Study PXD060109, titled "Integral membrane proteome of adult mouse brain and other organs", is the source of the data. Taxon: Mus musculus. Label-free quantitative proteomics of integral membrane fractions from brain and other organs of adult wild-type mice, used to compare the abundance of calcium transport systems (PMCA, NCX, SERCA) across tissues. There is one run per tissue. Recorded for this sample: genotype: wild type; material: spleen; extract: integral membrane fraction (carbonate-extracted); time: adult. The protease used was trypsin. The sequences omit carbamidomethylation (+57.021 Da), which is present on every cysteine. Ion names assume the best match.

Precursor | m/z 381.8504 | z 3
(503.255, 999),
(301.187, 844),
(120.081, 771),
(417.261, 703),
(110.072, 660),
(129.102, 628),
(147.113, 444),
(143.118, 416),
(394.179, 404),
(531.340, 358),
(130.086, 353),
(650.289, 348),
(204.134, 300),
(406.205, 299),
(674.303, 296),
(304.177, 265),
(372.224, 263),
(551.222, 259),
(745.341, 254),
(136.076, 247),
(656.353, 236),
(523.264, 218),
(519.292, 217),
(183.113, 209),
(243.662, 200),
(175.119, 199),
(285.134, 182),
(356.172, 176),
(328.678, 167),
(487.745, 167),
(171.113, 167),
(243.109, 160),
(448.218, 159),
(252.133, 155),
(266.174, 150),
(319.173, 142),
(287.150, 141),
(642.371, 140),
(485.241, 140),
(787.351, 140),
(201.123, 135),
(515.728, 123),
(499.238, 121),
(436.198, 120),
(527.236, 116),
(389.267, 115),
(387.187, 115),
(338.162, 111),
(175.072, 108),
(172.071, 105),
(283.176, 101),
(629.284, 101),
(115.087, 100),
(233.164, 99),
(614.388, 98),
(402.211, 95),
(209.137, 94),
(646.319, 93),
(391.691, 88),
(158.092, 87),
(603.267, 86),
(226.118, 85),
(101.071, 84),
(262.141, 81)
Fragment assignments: 175.12 -> y1 +R; 436.20 -> y3 +CT; 551.22 -> y4 +D; 650.29 -> y5 +V; 787.35 -> y6 +H; 394.18 -> y6²⁺; 515.73 -> y8²⁺ +GW; 171.11 -> b2 +LG; 158.09 -> y1-NH3; 143.12 -> a2; 110.07 -> imm H
Peptide call: LGWHVDCTR
Probability correct: 0.99
Molecular formula: C49H74N16O14S; Calculated monoisotopic mass: 1142.5291 Da; Explained intensity: 19%; Bond coverage: 7 of 8; Neutral mass: 1142.529 Da
Further peaks fit a co-eluting peptide: FRLPQPSSGR, charge 3, m/z 382.21; its peaks: 304.18 -> b2; 319.17 -> y3; 406.21 -> y4; 417.26 -> b3; 503.26 -> y5; 642.37 -> b5